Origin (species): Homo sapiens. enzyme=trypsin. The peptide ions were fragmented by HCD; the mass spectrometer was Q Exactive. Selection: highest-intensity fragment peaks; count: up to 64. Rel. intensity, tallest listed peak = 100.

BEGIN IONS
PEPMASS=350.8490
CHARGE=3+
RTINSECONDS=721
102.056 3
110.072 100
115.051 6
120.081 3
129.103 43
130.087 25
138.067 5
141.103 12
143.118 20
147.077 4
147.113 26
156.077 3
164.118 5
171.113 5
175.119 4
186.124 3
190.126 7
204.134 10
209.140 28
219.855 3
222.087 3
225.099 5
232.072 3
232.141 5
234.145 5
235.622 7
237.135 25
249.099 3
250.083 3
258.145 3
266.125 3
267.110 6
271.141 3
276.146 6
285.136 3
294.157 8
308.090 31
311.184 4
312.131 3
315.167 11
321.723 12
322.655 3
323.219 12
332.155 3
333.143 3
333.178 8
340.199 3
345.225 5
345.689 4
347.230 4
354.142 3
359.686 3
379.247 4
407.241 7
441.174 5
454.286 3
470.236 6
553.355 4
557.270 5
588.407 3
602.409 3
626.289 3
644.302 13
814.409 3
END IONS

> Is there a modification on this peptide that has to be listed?
No.

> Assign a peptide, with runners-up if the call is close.
HVGISSHEGK - 99%

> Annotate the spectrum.
y1 at 147.113; y2 at 204.134; y3 at 333.178; y4 at 470.236; y4^2 at 235.622; y5 at 557.270; y6 at 644.302; y6^2 at 322.655; y8 at 814.409; b2 at 237.135; b3 at 294.157; b4 at 407.241; b7^2 at 359.686; y1-H2O at 129.103; y1-NH3 at 130.087; y2-H2O at 186.124; y3-H2O at 315.167; y6-H2O at 626.289; b3-H2O at 276.146; a2 at 209.140; a4 at 379.247; internal-GI-CO at 143.118; internal-GI at 171.113; internal-SH at 225.099; internal-HE-H2O at 249.099; internal-GIS at 258.145; internal-HE at 267.110; internal-SSH at 312.131; internal-SHE at 354.142; internal-SSHE at 441.174; immonium E at 102.056; immonium H at 110.072